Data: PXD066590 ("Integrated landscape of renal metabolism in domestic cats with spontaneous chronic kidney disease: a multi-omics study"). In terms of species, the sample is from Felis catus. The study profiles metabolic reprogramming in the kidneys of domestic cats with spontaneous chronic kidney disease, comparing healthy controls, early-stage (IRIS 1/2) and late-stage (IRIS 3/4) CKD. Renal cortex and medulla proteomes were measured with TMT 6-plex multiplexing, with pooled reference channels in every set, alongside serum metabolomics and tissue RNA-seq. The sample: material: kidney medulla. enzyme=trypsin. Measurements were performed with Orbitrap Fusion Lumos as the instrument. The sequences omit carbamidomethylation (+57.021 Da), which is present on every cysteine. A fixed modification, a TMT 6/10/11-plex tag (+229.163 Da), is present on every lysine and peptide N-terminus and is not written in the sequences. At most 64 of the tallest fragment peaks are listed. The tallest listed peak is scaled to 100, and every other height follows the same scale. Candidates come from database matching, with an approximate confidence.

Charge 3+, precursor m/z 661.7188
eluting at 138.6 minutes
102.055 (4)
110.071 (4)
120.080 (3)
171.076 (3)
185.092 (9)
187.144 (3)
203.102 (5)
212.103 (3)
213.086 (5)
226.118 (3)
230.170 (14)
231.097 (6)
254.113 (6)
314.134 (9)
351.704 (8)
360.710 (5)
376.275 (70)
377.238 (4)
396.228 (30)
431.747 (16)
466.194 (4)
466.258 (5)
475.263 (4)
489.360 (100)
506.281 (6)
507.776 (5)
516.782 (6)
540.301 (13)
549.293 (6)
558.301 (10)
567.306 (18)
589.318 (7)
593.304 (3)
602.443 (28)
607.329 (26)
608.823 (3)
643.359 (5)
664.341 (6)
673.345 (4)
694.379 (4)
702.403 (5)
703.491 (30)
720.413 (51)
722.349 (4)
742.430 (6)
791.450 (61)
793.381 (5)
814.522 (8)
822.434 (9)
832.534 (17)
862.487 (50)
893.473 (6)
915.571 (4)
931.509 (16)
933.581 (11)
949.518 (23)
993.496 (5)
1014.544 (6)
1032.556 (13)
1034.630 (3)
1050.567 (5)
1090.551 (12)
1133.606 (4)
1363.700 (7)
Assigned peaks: 376.275 y1 +K | 489.360 y2 +L | 602.443 y3 +L | 703.491 y4 +T | 832.534 y5 +E | 933.581 y6 +T | 1034.630 y7 +T | 506.281 b2 +EF | 607.329 b3 +T | 720.413 b4 +L | 791.450 b5 +A | 862.487 b6 +A | 949.518 b7 +S | 1050.567 b8 +T | 814.522 y5-H2O | 915.571 y6-H2O | 589.318 b3-H2O | 702.403 b4-H2O | 931.509 b7-H2O | 1032.556 b8-H2O | 1133.606 b9-H2O | 1363.700 b11-H2O | 185.092 internal-TT-H2O | 203.102 internal-TT | 213.086 internal-TE-H2O | 231.097 internal-TE | 102.055 imm E | 120.080 imm F | 230.170 intact tag
Assignment: EFTLAASTTETLLK - firm, 99%
Modifications: only the fixed ones
Formula: C84[13C]8H153N17[15N]2O28
Monoisotopic mass: 1982.1342 Da
Bonds covered: 12 of 13
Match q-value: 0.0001
Organism: Felis catus
Neutral mass: 1982.135 Da